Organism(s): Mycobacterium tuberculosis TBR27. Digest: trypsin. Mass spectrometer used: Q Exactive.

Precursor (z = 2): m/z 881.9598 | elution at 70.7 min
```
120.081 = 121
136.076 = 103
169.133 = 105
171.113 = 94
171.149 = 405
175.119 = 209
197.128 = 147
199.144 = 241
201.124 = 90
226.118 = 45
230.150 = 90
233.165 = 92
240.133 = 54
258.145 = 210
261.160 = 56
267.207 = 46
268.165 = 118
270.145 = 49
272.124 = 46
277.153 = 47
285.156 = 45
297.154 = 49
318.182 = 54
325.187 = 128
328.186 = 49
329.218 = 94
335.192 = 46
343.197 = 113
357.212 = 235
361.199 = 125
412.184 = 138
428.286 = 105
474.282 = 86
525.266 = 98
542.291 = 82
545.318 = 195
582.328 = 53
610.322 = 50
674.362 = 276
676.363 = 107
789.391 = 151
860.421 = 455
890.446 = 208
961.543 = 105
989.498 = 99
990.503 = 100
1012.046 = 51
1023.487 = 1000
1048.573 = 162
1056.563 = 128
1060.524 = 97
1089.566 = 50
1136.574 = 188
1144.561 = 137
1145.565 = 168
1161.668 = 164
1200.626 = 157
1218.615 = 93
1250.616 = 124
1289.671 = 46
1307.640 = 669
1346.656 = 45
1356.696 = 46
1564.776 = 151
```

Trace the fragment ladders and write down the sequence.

The precursor ion (m/z 881.9598, charge 2+) has a neutral mass of 1761.905 Da.

The y series is read from the C-terminus and starts from water plus a proton (19.018):
y1 175.119: +156.101 = R
y2 361.199: +186.080 = W
y3 474.282: +113.083 = L/I
y4 545.318: +71.036 = A
y5 674.362: +129.044 = E
y6 789.391: +115.029 = D
y7 860.421: +71.030 = A
y8 1023.487: +163.066 = Y
y9 1136.574: +113.087 = L/I
y10 1250.616: +114.042 = N
y11 1307.640: +57.024 = G
y? 1564.776: +257.136 = possibly A + W, or E + K, or R + T
The whole peptide (MH+) lies 198.14 above the last y ion, matching possibly V + V

Reading the b ions from the N-terminus, with a proton (1.007) as the start:
b2 199.144: +198.137 = possibly V + V
b4 343.197: +144.053 = possibly G + S
b? 1089.566: +746.369 = an unresolved gap

Between the cleavages of b 343.197 and y 1307.640, by the precursor mass: 113.08 = L/I

Reading, N- to C-terminus: [198.137][144.053]LGNLYADEALWR (unresolved stretches are given as masses). Mass does not tell L from I, so L stands for either.

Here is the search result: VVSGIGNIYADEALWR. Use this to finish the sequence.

198.137 = VV (calculated 198.137)
144.053 = SG (calculated 144.053)
Its calculated mass is 1761.905 Da, and the precursor gives 1761.905.

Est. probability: 0.99
Peak annotations: y1 175.119; y2 361.199; y3 474.282; y4 545.318; y5 674.362; y6 789.391; y7 860.421; y8 1023.487; y9 1136.574; y10 1250.616; y11 1307.640; y14 1564.776; b2 199.144; b4 343.197; b11 1089.566; b3-H2O 268.165; b4-H2O 325.187; b7-NH3 610.322; a2 171.149; internal GI 171.113; internal SGI-H2O 240.133; internal SGI 258.145; internal IY 277.153; internal IGN 285.156; internal VSGI 357.212; immonium Y 136.076